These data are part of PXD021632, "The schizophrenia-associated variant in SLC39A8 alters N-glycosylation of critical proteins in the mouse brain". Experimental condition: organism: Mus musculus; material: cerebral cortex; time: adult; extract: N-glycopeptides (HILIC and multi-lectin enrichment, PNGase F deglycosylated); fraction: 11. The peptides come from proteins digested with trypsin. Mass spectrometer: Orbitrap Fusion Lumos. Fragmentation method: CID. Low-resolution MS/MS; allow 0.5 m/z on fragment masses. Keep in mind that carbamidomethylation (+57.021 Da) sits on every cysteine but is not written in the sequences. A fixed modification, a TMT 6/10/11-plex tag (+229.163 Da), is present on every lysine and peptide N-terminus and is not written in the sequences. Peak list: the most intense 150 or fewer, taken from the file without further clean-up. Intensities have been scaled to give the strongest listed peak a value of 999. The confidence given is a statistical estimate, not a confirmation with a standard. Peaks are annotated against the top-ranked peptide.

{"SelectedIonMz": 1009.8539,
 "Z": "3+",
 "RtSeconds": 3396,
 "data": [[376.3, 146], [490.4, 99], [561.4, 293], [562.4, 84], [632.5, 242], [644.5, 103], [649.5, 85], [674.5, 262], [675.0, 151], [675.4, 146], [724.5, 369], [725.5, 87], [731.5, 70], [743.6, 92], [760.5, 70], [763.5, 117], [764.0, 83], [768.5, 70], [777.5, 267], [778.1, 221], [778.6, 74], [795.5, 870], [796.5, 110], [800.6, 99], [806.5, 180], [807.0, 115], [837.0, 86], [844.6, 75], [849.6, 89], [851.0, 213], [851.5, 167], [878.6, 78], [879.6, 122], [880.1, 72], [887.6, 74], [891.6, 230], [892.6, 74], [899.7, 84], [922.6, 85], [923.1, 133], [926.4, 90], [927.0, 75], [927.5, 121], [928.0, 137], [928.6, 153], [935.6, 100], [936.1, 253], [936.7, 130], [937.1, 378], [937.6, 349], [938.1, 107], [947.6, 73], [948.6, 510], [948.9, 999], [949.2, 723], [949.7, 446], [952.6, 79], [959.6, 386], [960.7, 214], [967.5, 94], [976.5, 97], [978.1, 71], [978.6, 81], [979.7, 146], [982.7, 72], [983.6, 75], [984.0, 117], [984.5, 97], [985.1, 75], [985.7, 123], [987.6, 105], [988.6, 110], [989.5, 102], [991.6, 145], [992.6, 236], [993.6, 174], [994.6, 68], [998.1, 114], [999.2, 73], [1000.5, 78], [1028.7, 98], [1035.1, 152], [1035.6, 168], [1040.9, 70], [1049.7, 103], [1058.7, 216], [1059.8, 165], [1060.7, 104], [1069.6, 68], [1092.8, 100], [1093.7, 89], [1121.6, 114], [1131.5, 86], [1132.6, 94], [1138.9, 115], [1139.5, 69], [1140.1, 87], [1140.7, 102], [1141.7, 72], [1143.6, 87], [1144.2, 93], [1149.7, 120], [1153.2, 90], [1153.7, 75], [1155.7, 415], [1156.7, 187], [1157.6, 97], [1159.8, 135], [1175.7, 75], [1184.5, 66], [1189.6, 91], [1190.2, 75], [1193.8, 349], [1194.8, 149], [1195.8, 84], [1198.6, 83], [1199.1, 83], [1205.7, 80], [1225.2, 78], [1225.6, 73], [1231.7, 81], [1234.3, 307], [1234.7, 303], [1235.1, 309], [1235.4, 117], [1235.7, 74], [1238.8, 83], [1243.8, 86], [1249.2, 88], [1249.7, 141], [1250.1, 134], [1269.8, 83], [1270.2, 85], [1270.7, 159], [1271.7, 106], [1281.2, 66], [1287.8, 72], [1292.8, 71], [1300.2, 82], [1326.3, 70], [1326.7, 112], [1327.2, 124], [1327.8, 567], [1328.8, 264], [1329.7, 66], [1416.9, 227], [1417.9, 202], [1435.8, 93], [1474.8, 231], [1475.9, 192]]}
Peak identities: 376.3 -> y1 +K, 490.4 -> y2 +N, 561.4 -> y3 +A, 632.5 -> y4 +A, 731.5 -> y5 +V, 891.6 -> y6 +C, 992.6 -> y7 +T, 1155.7 -> y8 +Y, 1270.7 -> y9 +N(deam), 1327.8 -> y10 +G, 1474.8 -> y11 +F, 806.5 -> y12++ +H, 985.7 -> y15++ +TQE, 1035.1 -> y16++ +V, 1092.8 -> y17++ +N(deam), 795.5 -> y19+++ +VT, 644.5 -> b4, 743.6 -> b5 +V, 844.6 -> b6 +T, 959.6 -> b7 +N(deam), 1058.7 -> b8 +V, 1159.8 -> b9 +T, 1287.8 -> b10 +Q, 1416.9 -> b11 +E, 777.5 -> b12++ +H, 851.0 -> b13++ +F, 879.6 -> b14++ +G, 937.1 -> b15++ +N(deam), 1198.6 -> b19++, 1234.3 -> b20++ +A, 1326.7 -> b22++ +AN, 768.5 -> b12-H2O++, 1225.2 -> b20-H2O++, 1269.8 -> b21++ or b10-H2O, 562.4 -> y3 iso1, 892.6 -> y6 iso1, 960.7 -> b7 iso1, 993.6 -> y7 iso1, 1059.8 -> b8 iso1, 1156.7 -> y8 iso1, 1271.7 -> y9 iso1, 1328.8 -> y10 iso1, 1417.9 -> b11 iso1, 1475.9 -> y11 iso1
Interpretation: SILTVTN(deam)VTQEHFGN(deam)YTCVAANK, probability 98%
PTMs: deamidation on N7 and deamidation on N15
Formula: C127[13C]8H213N31[15N]2O43S
Precursor mass error: -0.9 ppm
Explained intensity: 38%